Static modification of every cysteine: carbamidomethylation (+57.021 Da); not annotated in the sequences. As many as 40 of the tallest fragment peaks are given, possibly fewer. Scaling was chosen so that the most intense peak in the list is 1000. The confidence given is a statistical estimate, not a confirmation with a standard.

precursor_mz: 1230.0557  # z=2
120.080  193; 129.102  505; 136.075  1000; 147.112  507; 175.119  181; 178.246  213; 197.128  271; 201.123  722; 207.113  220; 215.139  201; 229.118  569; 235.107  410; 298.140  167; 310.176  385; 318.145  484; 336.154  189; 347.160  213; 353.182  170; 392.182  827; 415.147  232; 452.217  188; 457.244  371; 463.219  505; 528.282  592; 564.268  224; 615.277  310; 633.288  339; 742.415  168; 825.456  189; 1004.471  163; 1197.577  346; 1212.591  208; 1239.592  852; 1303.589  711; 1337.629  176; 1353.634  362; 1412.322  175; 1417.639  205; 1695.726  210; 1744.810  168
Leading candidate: DIYATSIDYNPSDDM(+15.99)TLAFYK (0.99)
Molecular formula: C110H159N23O39S
Matched intensity: 83%
Cleavages seen: 13 of 20
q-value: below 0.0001
Residues whose order the peaks leave open: D1-I2, S6-I7, D8-Y9, P11-D13, D14-M15, T16-L17
Assigned peaks:
ion	m/z
Imm-F	120.080
y1-18	129.102
Imm-Y	136.075
y1	147.112
TL-18 internal	197.128
a2	201.123
YA-28 internal	207.113
TL internal	215.139
b2	229.118
YA internal	235.107
y2	310.176
YAT-18 internal	318.145
YAT internal	336.154
b3	392.182
PSDD internal	415.147
y3	457.244
b4	463.219
y4	528.282
b5	564.268
b6-18	633.288
y6	742.415
y7-64	825.456
y8	1004.471
y11-64	1239.592
y11	1303.589
y12-64	1353.634
y12	1417.639
y14	1695.726
y15-64	1744.810

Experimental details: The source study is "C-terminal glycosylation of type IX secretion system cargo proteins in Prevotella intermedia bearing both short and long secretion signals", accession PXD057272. The sample under study is from Prevotella intermedia ATCC 25611 = DSM 20706. Conditions of this sample: strain: ATCC 25611; medium: brain-heart infusion and tryptic soy broth with hemin, vitamin K and cysteine; time: 24 h growth. The sample was digested using trypsin. Measurements were performed with Orbitrap Fusion Lumos as the instrument.